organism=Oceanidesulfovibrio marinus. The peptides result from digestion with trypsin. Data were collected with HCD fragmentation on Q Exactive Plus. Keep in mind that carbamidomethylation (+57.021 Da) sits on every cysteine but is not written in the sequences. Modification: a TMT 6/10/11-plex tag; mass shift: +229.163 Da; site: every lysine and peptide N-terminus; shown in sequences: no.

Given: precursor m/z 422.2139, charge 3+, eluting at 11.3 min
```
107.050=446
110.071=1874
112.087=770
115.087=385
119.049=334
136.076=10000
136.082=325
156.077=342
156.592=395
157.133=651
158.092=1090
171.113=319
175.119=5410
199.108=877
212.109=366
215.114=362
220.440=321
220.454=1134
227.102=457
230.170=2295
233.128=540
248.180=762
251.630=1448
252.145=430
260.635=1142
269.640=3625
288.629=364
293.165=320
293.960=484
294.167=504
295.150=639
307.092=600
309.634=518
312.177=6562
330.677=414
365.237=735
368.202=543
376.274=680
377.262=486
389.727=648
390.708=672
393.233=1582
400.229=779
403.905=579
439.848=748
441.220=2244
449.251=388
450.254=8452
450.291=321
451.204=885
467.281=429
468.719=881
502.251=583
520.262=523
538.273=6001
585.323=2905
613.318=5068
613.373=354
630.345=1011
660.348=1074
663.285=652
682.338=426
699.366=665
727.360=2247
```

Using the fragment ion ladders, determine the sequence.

The precursor is at m/z 422.2139, its charge is 3+, and its neutral mass is 1263.620 Da.

Here is the y series, read from the C-terminus and starting from water plus a proton (19.018):
y1 175.119: +156.101 = R
y2 312.177: +137.058 = H
y3 441.220: +129.043 = E
y4 538.273: +97.053 = P
Interval from the last y ion to the full peptide (MH+): 726.35 = residues left unassigned

b ladder (N-terminus first), start = proton (1.007):
b1 393.233: +392.226 = Y with the terminal +229.16
b2 450.254: +57.021 = G
b3 613.318: +163.064 = Y
b4 727.360: +114.042 = N

The peptide assignment is YGYNPEHR, for which the calculated mass is 1263.620 Da.

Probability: 99%
Fragment matches: immonium Y at 136.076 | b2 at 450.254 | y2 at 312.177 | y4 at 538.273 | y1 at 175.119 | b3 at 613.318 | y4^2 at 269.640 | a3 at 585.323 | whole tag at 230.170 | b4 at 727.360 | y3 at 441.220 | immonium H at 110.071 | b1 at 393.233 | y4-H2O^2 at 260.635 | y1-NH3 at 158.092 | int(PE-CO) at 199.108 | immonium R-NH3 at 112.087 | a1 at 365.237 | a4 at 699.366 | y2-NH3 at 295.150 | y4-H2O at 520.262 | y2-H2O at 294.167 | int(PE) at 227.102 | y2^2 at 156.592 | y3-H2O^2 at 212.109